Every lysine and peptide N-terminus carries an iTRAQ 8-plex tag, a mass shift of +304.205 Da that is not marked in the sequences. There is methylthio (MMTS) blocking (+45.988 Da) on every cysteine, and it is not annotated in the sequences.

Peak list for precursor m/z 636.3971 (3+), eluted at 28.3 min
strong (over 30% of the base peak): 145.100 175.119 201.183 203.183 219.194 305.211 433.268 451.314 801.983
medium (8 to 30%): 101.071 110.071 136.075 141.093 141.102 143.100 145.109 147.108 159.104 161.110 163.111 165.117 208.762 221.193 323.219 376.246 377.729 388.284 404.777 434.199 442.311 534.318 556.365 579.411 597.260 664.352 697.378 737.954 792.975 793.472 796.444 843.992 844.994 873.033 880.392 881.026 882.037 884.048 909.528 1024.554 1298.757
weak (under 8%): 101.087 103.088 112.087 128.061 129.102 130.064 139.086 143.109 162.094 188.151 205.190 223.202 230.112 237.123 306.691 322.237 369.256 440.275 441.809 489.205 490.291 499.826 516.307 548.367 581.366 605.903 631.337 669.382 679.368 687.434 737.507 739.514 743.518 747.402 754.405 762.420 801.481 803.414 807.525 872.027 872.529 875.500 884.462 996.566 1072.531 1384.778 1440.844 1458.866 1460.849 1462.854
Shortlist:
- QTYVLDKK, 99%
Intensity explained: 23% | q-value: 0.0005 | Source protein: Peroxiredoxin Q, chloroplastic (PRX1, Q5S1S6) | Order not shown by the fragments: none
Fragment matches: 433.268 [b1] | 305.211 [whole tag] | 451.314 [y1] | 136.075 [Imm-Y] | 442.311 [y2++] | 1024.554 [b6] | 697.378 [b3] | 796.444 [b4] | 737.954 [y7++] | 534.318 [b2] | 556.365 [y4++] | 909.528 [b5] | 101.071 [Imm-Q] | 679.368 [b3-H2O] | 687.434 [y6++] | 605.903 [y5++] | 669.382 [a3] | 516.307 [b2-H2O] | 499.826 [y3++] | 996.566 [a6]

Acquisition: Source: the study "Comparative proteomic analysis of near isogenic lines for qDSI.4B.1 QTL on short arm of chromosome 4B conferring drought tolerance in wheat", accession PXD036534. Sample organism: Triticum aestivum. Flag leaf protein extracted in SDS buffer, chloroform/methanol precipitated, trypsin digested, reduced/alkylated (TCEP/MMTS), iTRAQ 8-plex labelled and pooled; high-pH C18 fractionation into 12 fractions; nanoLC C18 on Q Exactive HF, data-dependent MS/MS. Enzyme used for proteolysis: trypsin. Run on Q Exactive HF.